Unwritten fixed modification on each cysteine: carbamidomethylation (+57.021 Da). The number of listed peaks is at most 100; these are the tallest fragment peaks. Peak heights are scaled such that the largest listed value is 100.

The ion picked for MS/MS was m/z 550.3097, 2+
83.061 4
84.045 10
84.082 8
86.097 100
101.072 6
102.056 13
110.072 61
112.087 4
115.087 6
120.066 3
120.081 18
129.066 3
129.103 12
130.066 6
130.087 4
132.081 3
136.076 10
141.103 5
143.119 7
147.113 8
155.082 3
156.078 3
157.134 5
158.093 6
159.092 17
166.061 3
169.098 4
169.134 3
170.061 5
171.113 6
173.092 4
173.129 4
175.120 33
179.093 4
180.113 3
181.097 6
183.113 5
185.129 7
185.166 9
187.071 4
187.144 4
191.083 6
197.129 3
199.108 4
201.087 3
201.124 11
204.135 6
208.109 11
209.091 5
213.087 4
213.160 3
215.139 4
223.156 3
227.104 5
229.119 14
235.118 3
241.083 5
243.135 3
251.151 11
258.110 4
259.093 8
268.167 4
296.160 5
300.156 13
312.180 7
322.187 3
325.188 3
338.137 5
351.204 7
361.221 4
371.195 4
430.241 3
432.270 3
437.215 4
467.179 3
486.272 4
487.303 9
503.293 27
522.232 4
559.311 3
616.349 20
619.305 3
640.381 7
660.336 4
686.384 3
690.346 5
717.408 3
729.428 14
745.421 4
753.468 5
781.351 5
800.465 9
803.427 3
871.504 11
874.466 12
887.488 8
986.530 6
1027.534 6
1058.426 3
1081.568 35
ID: LDAALEAQIR
Assignment confidence: very high, 99%
Modifications: none
Monoisotopic mass: 1098.6033 Da
Intensity explained: 35%
Cleavages seen: 7 of 9
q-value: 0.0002
Protein's organism: Streptomyces rimosus
Measured neutral mass: 1098.605 Da
Stretches of unproven order: A7-I9
Fragment annotation: 86.097 (immonium L/I) | 175.120 (y1+) | 616.349 (y5+) | 729.428 (y6+) | 229.119 (b2+) | 300.156 (b3+) | 102.056 (immonium E) | 201.124 (a2+) | 871.504 (y8+) | 84.045 (immonium E-H2O) | 800.465 (y7+) | 487.303 (y4+) | 986.530 (y9+) | 158.093 (y1-NH3+) | 101.072 (immonium Q) | 258.110 (internal-DAA) | 112.087 (immonium R-NH3) | 371.195 (b4+)

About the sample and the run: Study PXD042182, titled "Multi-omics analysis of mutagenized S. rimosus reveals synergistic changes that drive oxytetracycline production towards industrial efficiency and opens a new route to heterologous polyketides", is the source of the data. The origin of the sample is Streptomyces rimosus subsp. rimosus. Peptides were produced with trypsin as the protease. Instrument | Q Exactive HF. Processing: isotope clusters collapsed and converted to charge 1; other peaks left as measured.